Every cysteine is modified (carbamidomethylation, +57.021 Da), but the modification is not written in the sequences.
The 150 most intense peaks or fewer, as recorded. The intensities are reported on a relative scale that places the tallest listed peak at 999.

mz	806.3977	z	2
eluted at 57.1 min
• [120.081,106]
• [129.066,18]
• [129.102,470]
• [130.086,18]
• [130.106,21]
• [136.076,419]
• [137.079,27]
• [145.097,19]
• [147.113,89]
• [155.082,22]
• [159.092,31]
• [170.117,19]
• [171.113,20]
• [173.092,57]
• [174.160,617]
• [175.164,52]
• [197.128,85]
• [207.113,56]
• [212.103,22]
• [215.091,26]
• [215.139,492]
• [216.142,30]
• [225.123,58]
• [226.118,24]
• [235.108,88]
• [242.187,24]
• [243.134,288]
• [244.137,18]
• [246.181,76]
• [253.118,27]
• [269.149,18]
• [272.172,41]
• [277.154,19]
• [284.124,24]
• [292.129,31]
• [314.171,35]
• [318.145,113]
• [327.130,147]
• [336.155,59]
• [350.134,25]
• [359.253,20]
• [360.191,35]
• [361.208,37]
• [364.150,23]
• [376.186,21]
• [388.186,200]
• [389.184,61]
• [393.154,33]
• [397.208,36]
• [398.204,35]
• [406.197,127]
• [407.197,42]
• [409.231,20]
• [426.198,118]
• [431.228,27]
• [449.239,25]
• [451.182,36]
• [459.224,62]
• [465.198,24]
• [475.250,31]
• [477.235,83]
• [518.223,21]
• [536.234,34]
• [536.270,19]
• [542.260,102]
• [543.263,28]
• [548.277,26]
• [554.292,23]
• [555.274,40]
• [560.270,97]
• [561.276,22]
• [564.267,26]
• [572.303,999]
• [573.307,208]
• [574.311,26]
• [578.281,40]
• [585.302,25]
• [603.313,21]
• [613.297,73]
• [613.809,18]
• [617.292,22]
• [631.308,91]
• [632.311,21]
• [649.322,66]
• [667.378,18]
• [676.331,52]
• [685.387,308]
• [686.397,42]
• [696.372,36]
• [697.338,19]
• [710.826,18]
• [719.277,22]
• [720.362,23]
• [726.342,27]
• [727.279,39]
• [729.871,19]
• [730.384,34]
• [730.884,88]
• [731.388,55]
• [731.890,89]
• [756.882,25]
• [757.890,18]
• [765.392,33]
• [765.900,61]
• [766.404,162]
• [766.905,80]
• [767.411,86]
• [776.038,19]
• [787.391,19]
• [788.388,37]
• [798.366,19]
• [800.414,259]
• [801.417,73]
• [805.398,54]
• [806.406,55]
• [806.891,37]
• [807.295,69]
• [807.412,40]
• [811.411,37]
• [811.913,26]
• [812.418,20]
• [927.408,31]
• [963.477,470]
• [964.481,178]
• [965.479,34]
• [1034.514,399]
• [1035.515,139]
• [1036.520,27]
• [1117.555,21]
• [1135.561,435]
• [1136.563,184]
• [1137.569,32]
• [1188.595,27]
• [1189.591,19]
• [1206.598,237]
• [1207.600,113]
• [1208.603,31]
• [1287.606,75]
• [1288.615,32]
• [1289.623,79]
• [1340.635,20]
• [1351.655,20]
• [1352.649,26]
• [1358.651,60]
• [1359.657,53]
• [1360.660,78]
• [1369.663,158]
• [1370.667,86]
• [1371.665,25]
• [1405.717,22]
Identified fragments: 147.113: y1+, 246.181: y2+, 361.208: y3+, 475.250: y4+, 572.303: y5+, 685.387: y6+, 800.414: y7+, 963.477: y8+, 1034.514: y9+, 1135.561: y10+, 1206.598: y11+, 1369.663: y12+, 243.134: b2+, 406.197: b3+, 477.235: b4+, 578.281: b5+, 649.322: b6+, 927.408: b8+, 129.102: y1-H2O+, 130.086: y1-NH3+, 554.292: y5-H2O+, 555.274: y5-NH3+, 667.378: y6-H2O+, 1117.555: y10-H2O+, 1188.595: y11-H2O+, 1351.655: y12-H2O+, 676.331: y12-H2O++, 225.123: b2-H2O+, 388.186: b3-H2O+, 459.224: b4-H2O+, 560.270: b5-H2O+, 631.308: b6-H2O+, 215.139: a2+, 449.239: a4+, 145.097: internal-AT-CO, 155.082: internal-AT-H2O, 173.092: internal-AT, 207.113: internal-YA-CO, 212.103: internal-PN, 235.108: internal-YA, 277.154: internal-IY, 318.145: internal-YAT-H2O, 327.130: internal-PND, 336.155: internal-YAT, 350.134: internal-AYD, 426.198: internal-PNDV, 451.182: internal-TAYD, 136.076: imm. Y, 130.106: y1-H2O+ isotope, 137.079: imm. Y isotope, 216.142: a2+ isotope, 244.137: b2+ isotope, 407.197: b3+ isotope, 561.276: b5-H2O+ isotope, 573.307: y5+ isotope, 574.311: y5+ 2nd isotope, 632.311: b6-H2O+ isotope, 801.417: y7+ isotope, 964.481: y8+ isotope, 965.479: y8+ 2nd isotope, 1035.515: y9+ isotope, 1036.520: y9+ 2nd isotope, 1136.563: y10+ isotope, 1137.569: y10+ 2nd isotope, 1189.591: y11-H2O+ isotope, 1207.600: y11+ isotope, 1208.603: y11+ 2nd isotope, 1352.649: y12-H2O+ isotope, 1370.667: y12+ isotope, 1371.665: y12+ 2nd isotope
Hits:
- EIYATAYDIPNDVK | 0.99
Formula: C73H110N16O25
Theoretical neutral mass: 1610.7828 Da
Explained intensity: 69%
Bond coverage: 12 of 13
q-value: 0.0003

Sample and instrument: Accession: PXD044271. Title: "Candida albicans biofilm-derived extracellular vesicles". Source organism: Candida albicans. Proteomic identification of proteins carried by extracellular vesicles isolated from 48-h biofilms of Candida albicans, used to study the vesicles' roles in caspofungin tolerance, biofilm detachment and proteolytic activity. The deposited run covers vesicles from strain SC5314. Conditions of this sample: strain: SC5314; material: biofilm-derived extracellular vesicles; medium: RPMI 1640 with HEPES; time: 48 h biofilm growth. Protein digestion was performed with trypsin. These spectra were measured on Q Exactive HF.